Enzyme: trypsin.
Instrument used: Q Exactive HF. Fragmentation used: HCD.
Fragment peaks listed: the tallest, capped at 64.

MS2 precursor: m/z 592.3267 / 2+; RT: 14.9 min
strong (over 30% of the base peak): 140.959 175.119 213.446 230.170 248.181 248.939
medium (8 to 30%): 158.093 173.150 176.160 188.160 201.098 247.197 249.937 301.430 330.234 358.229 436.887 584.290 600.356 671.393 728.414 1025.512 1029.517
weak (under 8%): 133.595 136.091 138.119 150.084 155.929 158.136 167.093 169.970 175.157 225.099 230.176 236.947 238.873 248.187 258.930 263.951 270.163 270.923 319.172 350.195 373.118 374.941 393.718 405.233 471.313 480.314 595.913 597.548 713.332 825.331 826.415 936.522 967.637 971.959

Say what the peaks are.
y1 +R at 175.119 | y3 +SG at 319.172 | y6 +AGH at 584.290 | y7 +E at 713.332 | y8 +L at 826.415 | b1 +(tmt)-Q at 358.229 | b2 +L at 471.313 | b3 +E at 600.356 | b4 +A at 671.393 | b5 +G at 728.414 | y1-NH3 at 158.093 | a1 at 330.234 | tag ion at 230.170

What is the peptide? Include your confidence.
(tmt)-QLEAGHSGR
Posterior probability: 0.90